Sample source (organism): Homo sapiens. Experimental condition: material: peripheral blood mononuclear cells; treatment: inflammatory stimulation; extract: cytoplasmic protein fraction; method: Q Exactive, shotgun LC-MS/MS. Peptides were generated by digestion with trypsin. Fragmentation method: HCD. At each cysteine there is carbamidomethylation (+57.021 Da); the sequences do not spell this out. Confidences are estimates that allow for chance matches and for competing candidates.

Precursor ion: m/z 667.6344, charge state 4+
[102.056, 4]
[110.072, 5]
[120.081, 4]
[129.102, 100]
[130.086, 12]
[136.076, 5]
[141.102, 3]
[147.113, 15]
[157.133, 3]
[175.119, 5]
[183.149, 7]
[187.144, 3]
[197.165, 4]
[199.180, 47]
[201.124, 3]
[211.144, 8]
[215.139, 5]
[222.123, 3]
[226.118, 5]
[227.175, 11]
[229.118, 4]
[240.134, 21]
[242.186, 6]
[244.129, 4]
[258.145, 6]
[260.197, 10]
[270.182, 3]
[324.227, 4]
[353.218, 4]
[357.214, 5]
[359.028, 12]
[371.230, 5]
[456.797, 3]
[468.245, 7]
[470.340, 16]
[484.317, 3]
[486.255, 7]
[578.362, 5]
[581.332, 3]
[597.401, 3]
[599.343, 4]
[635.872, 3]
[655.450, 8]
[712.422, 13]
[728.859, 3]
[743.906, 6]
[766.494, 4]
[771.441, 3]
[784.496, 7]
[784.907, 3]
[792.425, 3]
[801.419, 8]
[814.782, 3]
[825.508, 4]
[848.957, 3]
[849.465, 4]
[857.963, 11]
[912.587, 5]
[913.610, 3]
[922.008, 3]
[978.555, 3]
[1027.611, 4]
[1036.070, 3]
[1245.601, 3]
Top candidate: LIEKLDIKLDSEDKDKEGKPLLK [almost certain, 99%]
Elemental formula: C119H207N29O39 | Monoisotopic mass: 2666.5106 Da | Error: -0.8 ppm | Explained intensity: 82% | From protein: Elongation factor 2 (EEF2, P13639) | Location: 315-337 | Precursor neutral mass: 2666.508 Da | Stretches of unproven order: S11-E12, G18-K19
Explained peaks: {"y1-18": 129.102, "a2": 199.180, "internal EK-18": 240.134, "y4": 470.340, "y1": 147.113, "b6": 712.422, "y1-17": 130.086, "y15^2+": 857.963, "b2": 227.175, "y2": 260.197, "internal PL": 211.144, "y14^2+": 801.419, "y6": 655.450, "internal PL-28": 183.149, "y7": 784.496, "internal EKLD": 486.255, "y2-18": 242.186, "y13^2+": 743.906, "internal EK": 258.145, "internal IEK": 371.230, "internal KLD": 357.214, "y10^2+": 578.362, "y8": 912.587, "y9": 1027.611, "internal PLL": 324.227, "internal DK": 244.129, "immonium E": 102.056, "y15-18^2+ isotope": 849.465, "internal IEK-18": 353.218, "internal LD": 229.118, "b7": 825.508, "y18^2+": 1036.070, "y15-18^2+": 848.957, "y14-18^2+": 792.425, "internal LD-28": 201.124, "y16^2+": 922.008, "y20^3+": 771.441, "y3^2+": 187.144, "b4": 484.317, "y11^2+": 635.872, "y8^2+": 456.797, "b5": 597.401, "y17^2+": 978.555}